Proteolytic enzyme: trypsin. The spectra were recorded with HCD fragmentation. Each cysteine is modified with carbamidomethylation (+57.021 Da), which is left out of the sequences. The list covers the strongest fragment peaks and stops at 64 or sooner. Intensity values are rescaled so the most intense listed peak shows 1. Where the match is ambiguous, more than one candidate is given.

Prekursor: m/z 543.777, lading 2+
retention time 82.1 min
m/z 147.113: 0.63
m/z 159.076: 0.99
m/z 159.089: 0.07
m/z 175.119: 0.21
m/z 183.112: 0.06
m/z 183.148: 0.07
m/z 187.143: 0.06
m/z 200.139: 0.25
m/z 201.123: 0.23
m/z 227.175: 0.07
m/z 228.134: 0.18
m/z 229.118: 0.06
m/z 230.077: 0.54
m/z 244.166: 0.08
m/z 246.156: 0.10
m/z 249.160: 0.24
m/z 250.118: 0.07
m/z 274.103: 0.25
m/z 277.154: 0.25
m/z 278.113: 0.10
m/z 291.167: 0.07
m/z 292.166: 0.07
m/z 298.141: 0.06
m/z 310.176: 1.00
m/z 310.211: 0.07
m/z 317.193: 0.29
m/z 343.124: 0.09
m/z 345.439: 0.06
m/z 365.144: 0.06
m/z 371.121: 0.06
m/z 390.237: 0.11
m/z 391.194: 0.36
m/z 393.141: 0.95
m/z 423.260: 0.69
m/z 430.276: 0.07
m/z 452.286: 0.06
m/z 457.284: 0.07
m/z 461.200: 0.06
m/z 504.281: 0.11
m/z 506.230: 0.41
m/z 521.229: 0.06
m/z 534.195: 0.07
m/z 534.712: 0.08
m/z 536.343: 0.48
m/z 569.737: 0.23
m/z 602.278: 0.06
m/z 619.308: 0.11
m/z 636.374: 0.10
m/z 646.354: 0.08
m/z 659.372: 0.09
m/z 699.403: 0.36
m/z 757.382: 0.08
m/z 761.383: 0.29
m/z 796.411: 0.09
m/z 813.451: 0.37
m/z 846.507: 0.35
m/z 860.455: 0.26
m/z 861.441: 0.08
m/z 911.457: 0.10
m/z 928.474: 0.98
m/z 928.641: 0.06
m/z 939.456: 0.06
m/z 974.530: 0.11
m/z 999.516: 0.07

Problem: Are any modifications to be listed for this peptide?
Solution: No.

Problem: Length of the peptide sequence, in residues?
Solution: 9 amino acid residues.

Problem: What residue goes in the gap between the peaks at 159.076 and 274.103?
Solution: Gap of 115.027 observed, consistent with residue mass 115.027 for aspartate (D).

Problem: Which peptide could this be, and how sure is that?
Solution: SADNYLLYK
Est. probability: 0.99

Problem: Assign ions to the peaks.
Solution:
  147.113 y1
  159.076 b2
  227.175 int LL
  230.077 int DN
  249.160 int YL-CO
  250.118 int NY-CO
  274.103 b3
  277.154 int YL
  278.113 int NY
  292.166 y2-H2O
  310.176 y2
  371.121 b4-NH3
  393.141 int DNY
  423.260 y3
  504.281 int NYLL
  536.343 y4
  699.403 y5
  813.451 y6
  911.457 y7-NH3
  928.474 y7
  999.516 y8
Likely co-fragmented peptide: KIPLVFVSGK (2+, m/z 544.35): y3 291.167, y4 390.237, y6 636.374, y8 846.507